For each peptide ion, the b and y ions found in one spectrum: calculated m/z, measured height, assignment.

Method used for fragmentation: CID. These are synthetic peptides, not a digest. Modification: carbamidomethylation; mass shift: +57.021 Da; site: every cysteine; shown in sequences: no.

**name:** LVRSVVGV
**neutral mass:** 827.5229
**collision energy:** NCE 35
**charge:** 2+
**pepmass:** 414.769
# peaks
175.108(42) y2
213.160(9) b2
228.650(2) b4^2+
274.176(16) y3
327.719(3) b6^2+
356.229(11) b7^2+
369.261(7) b3
460.277(3) y5
555.361(27) b5
616.378(28) y6
654.430(100) b6
711.451(21) b7
715.446(1) y7

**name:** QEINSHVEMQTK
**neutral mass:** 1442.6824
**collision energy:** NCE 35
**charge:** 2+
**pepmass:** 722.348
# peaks
248.160(16) y2
258.108(11) b2
355.167(3) b6^2+
371.193(16) b3
376.219(16) y3
436.718(5) y7^2+
480.234(11) y8^2+
485.235(5) b4
507.260(84) y4
537.256(37) y9^2+
572.267(8) b5
593.798(89) y10^2+
598.772(8) b10^2+
636.302(100) y5
649.296(26) b11^2+
658.319(47) y11^2+
709.326(16) b6
735.371(61) y6
808.395(24) b7
872.429(50) y7
937.437(26) b8
959.461(61) y8
1068.478(16) b9
1073.504(68) y9
1186.589(45) y10
1196.536(18) b10
1297.584(11) b11
1315.631(3) y11

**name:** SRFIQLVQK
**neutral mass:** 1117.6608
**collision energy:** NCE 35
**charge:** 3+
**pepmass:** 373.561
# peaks
147.113(15) y1
187.624(3) y3^2+
244.140(11) b2
252.650(4) b4^2+
275.171(7) y2
308.195(18) y5^2+
316.679(100) b5^2+
364.737(23) y6^2+
391.209(8) b3
422.756(12) b7^2+
438.271(2) y7^2+
487.324(86) y4
504.293(31) b4
615.382(14) y5
632.352(12) b5
745.436(2) b6

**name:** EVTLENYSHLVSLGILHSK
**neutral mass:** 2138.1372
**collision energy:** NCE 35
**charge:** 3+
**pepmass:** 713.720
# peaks
229.118(2) b2
234.145(2) y2
327.700(2) y6^2+
330.166(2) b3
371.204(4) y3
384.242(2) y7^2+
427.758(7) y8^2+
477.293(1) y9^2+
484.288(7) y4
537.249(2) b9^2+
572.293(2) b5
593.791(4) b10^2+
597.372(7) y5
602.364(4) y11^2+
643.325(3) b11^2+
645.880(12) y12^2+
654.393(33) y6
686.336(5) b6
727.412(10) y13^2+
767.477(8) y7
771.894(2) b14^2+
784.433(46) y14^2+
828.436(2) b15^2+
848.954(40) y15^2+
849.399(55) b7
854.509(35) y8
884.978(1) b16^2+
905.497(29) y16^2+
953.578(12) y9
956.020(100) y17^2+
997.023(2) b18^2+
1005.555(2) y18^2+
1066.662(1) y10
1186.574(2) b10
1285.642(1) b11

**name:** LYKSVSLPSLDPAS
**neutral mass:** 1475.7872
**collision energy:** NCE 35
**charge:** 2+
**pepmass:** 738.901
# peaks
274.140(9) y3
389.167(5) y4
405.250(1) b3
492.282(2) b4
502.251(2) y5
589.283(2) y6
591.350(7) b5
600.827(2) y12^2+
650.861(2) b12^2+
678.382(10) b6
682.359(5) y13^2+
686.336(100) y7
791.466(60) b7
799.420(9) y8
886.452(10) y9
888.519(3) b8
975.551(2) b9
985.520(2) y10
1072.552(7) y11
1088.635(10) b10
1200.647(3) y12
1203.662(31) b11

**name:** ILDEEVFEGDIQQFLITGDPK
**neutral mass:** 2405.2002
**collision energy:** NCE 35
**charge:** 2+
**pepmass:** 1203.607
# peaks
359.193(1) y3
416.214(5) y4
471.245(4) b4
517.262(39) y5
600.288(8) b5
630.346(22) y6
699.356(16) b6
716.378(2) y13^2+
743.430(18) y7
780.899(1) y14^2+
846.424(15) b7
854.433(2) y15^2+
890.498(30) y8
903.967(8) y16^2+
968.489(2) y17^2+
975.467(25) b8
1018.557(29) y9
1032.488(9) b9
1033.010(7) y18^2+
1090.523(7) y19^2+
1146.615(57) y10
1147.515(57) b10
1259.699(25) y11
1260.599(33) b11
1374.726(24) y12
1388.658(11) b12
1431.748(100) y13
1516.717(14) b13
1560.790(42) y14
1663.785(10) b14
1707.859(43) y15
1776.869(12) b15
1806.927(12) y16
1889.953(19) b16
1935.970(2) y17
1991.001(5) b17

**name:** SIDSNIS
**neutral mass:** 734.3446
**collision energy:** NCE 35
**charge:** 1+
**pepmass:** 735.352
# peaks
316.150(2) b3
403.182(1) b4
517.225(11) b5
535.236(3) y5
630.309(100) b6